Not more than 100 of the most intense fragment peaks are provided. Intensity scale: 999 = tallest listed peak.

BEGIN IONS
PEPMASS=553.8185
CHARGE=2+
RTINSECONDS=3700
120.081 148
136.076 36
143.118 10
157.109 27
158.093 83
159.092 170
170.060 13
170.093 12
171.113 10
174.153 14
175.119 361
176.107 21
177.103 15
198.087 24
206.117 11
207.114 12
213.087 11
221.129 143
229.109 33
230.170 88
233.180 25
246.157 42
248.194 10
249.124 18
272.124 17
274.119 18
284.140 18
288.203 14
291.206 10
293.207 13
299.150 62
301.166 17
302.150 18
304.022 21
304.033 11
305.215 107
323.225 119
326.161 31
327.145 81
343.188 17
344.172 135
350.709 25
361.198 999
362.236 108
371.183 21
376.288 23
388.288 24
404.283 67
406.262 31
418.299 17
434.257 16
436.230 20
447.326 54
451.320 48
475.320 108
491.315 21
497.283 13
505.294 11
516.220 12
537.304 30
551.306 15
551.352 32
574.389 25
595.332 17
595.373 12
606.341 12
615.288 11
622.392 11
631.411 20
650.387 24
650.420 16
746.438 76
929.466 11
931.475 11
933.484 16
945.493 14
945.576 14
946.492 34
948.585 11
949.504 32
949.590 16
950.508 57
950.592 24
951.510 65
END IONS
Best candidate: (+304.21)-GIVGDWR
Match confidence: firm, 98%
Mods: a TMTpro tag on the N-terminus
Formula: C44[13C]7H80N12[15N]2O13
Calculated mass: 1105.6205 Da
Share of listed intensity explained: 55%
Bond coverage: 6 of 6
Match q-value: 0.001
Residues whose order the peaks leave open: none
Ion assignments: 361.20 = y2, 175.12 = y1, 159.09 = imm. W, 344.17 = y2-NH3, 475.32 = b2, 362.24 = b1, 305.22 = intact tag, 158.09 = y1-NH3, 746.44 = b5, 447.33 = a2, 157.11 = y1-H2O, 574.39 = b3, 631.41 = b4, 272.12 = internal-VGD, 343.19 = y2-H2O, 516.22 = y4-NH3, 615.29 = y5-NH3

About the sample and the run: Sampled organism(s): Rattus norvegicus. Tissue lysed in RIPA buffer with inhibitors; SP3 digestion with trypsin; TMTpro 16-plex labelling; two fractions; nano-LC (UltiMate 3000, NanoMate ESI) on Q Exactive HF, top-15 data-dependent acquisition. Experimental condition: strain: Wistar (RjHan:WI), male; material: liver; fraction: 1. Digestion protease: trypsin. Precursors were fragmented using HCD; instrument: Q Exactive HF.